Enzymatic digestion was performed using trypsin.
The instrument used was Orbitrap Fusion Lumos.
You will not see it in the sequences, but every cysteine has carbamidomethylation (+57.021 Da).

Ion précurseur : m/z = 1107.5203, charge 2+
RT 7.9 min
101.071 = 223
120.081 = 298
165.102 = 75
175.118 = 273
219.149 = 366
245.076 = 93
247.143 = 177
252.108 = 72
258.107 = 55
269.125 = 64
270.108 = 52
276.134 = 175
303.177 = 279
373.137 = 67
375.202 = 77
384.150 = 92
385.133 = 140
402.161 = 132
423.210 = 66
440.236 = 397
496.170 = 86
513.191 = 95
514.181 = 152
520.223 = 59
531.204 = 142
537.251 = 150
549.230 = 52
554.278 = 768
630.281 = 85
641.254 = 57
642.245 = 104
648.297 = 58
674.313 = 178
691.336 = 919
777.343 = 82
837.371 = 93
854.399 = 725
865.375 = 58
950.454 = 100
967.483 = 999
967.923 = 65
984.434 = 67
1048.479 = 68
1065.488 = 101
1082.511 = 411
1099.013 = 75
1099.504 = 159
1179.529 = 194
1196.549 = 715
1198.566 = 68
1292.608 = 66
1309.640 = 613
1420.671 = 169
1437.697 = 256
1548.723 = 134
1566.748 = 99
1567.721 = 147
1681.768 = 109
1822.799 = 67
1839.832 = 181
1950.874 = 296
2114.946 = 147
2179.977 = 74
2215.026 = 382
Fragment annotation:
  101.071 imm. Q
  120.081 imm. F
  175.118 y1
  219.149 a2
  245.076 internal-DE
  247.143 b2
  252.108 internal-HN
  258.107 internal-EQ
  276.134 internal-FQ
  303.177 y2
  373.137 internal-DEQ
  375.202 b3
  402.161 internal-QGTD
  423.210 y3-NH3
  440.236 y3
  537.251 y4-NH3
  554.278 y4
  630.281 b6-H2O
  648.297 b6
  674.313 y5-NH3
  691.336 y5
  777.343 b7
  837.371 y6-NH3
  854.399 y6
  950.454 y7-NH3
  967.483 y7
  1065.488 y8-NH3
  1082.511 y8
  1099.013 precursor-NH3(2+)
  1179.529 y9-NH3
  1196.549 y9
  1292.608 y10-NH3
  1309.640 y10
  1420.671 y11-NH3
  1437.697 y11
  1548.723 y12-H2O
  1566.748 y12
  1681.768 y13
  1822.799 y15-NH3
  1839.832 y15
  1950.874 y16-NH3
  2114.946 y17
First choice: VFQGTDEQLNDLYHNHQR (confidence 0.99)
Theoretical neutral mass: 2213.0250 Da | Precursor error: +0.5 ppm | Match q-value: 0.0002 | Observed mass: 2213.026 Da | Residues whose order the peaks leave open: G4-T5